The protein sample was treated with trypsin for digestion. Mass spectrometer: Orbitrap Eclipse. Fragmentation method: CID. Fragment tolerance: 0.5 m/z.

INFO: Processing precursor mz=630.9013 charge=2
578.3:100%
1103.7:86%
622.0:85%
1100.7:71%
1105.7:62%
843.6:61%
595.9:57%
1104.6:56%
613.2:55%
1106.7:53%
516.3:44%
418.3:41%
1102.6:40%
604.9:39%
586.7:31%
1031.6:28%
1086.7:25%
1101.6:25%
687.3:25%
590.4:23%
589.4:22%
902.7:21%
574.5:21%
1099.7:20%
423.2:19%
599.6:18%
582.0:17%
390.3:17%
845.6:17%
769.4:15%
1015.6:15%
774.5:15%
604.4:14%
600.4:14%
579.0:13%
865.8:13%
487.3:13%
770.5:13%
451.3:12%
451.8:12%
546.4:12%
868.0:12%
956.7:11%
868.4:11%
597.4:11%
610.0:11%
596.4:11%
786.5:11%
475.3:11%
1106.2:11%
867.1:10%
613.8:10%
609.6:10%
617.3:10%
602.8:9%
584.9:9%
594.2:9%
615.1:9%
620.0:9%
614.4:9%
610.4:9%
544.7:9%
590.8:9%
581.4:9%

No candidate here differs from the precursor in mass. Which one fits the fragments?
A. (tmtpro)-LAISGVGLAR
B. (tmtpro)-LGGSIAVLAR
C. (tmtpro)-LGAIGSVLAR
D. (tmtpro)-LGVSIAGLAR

It is D, (tmtpro)-LGVSIAGLAR. Matched b and y fragment ions: 7 for A, 7 for B, 9 for C and 13 for D.

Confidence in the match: firm, 99%
Peak identities:
487.3: y(5)
687.3: y(7) +SI
786.5: y(8) +V
843.6: y(9) +G
418.3: b(1) +(tmtpro)-L
475.3: b(2) +G
574.5: b(3) +V
774.5: b(5) +SI
845.6: b(6) +A
902.7: b(7) +G
1015.6: b(8) +L
1086.7: b(9) +A
390.3: a(1)
546.4: a(3)
622.0: prec-H2O++